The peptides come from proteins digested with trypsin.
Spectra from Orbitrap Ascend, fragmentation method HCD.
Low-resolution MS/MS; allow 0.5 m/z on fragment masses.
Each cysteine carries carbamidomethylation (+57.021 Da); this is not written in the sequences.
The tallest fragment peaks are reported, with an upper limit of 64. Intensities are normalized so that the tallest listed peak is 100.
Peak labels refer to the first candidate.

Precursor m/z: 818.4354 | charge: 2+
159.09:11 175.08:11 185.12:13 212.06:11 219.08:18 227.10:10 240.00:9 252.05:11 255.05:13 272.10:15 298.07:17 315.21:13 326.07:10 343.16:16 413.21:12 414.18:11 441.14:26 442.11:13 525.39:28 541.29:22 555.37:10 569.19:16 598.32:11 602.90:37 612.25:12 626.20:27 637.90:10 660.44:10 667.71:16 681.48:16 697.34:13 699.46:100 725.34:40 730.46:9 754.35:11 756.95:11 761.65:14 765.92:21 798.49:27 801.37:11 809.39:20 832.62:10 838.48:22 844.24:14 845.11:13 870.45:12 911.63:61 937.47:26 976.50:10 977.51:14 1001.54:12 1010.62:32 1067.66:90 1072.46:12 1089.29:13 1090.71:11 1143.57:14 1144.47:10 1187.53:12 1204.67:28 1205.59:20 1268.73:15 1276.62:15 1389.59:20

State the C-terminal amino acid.
That is arginine (R).

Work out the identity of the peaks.
y7 (699.46), y11 (1067.66), y9 (911.63), b7 (725.34), y12²⁺ (602.90), y10 (1010.62), y12 (1204.67), b6 (626.20), y8 (798.49), b9 (937.47), a5 (541.29), b8 (838.48), parent-H2O²⁺ (809.39), y12 M+1 (1205.59), y7-H2O (681.48), b3-H2O (343.16), b5 (569.19), a7 (697.34), y1 (185.12), a6 (598.32)

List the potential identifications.
LCSAHGVLVPGGFGVR(+10) (confident, 99%)

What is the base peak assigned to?
The peak at m/z 699.46 is the ion y7, which here means the last 7 residues (PGGFGVR), charge 1+.

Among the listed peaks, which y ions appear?
y1, y7, y8, y9, y10, y11 and y12.

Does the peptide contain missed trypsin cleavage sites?
There are none.

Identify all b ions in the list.
b5, b6, b7, b8 and b9.